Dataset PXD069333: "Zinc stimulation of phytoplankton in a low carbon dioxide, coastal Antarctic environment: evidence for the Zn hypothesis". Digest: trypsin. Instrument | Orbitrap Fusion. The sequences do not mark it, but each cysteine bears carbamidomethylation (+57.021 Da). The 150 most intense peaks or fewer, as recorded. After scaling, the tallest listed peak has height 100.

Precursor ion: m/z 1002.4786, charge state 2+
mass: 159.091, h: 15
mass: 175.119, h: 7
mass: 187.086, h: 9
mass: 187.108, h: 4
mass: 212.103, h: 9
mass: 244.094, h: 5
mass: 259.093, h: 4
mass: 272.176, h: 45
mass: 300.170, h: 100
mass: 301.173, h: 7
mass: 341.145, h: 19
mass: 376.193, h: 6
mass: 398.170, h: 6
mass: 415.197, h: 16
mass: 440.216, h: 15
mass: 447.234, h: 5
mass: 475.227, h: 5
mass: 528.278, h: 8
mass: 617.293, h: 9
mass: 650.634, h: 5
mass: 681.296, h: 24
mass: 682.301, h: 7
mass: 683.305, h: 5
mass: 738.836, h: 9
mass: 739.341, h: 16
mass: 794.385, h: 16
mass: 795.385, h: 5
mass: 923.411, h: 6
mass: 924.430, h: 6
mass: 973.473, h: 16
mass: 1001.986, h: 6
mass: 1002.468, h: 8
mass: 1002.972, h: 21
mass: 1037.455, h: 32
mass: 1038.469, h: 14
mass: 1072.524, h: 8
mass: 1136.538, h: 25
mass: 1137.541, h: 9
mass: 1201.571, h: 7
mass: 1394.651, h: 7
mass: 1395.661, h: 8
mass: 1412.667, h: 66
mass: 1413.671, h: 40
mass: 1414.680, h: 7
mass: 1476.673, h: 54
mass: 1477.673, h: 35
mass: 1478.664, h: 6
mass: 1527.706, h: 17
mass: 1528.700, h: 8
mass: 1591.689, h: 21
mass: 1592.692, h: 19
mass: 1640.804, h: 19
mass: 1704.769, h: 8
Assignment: IWLDPNEVNEISM(+15.99)ANSR
Chance of being right: 99%
Mods: oxidation on M13 | Monoisotopic mass: 2002.9418 Da | Precursor mass error: +0.4 ppm | Bond coverage: 11 of 16 | Observed mass: 2002.943 Da
Assigned peaks:
- 175.119: y1
- 376.193: y3
- 447.234: y4
- 681.296: y6
- 794.385: y7
- 923.411: y8
- 1037.455: y9
- 1136.538: y10
- 1476.673: y13
- 738.836: y13^2+
- 1591.689: y14
- 1704.769: y15
- 300.170: b2
- 528.278: b4
- 617.293: y6-CH4SO
- 1201.571: y11-CH4SO
- 1412.667: y13-CH4SO
- 1527.706: y14-CH4SO
- 272.176: a2
- 1002.468: prec^2+
- 212.103: int. PN
- 244.094: int. NE
- 341.145: int. PNE
- 415.197: int. WLD
- 159.091: Imm-W
- 301.173: b2 13C
- 682.301: y6 13C
- 683.305: y6 13C2
- 739.341: y13^2+ 13C
- 795.385: y7 13C
- 1137.541: y10 13C
- 1413.671: y13-CH4SO 13C
- 1414.680: y13-CH4SO 13C2
- 1477.673: y13 13C
- 1528.700: y14-CH4SO 13C
- 1592.692: y14 13C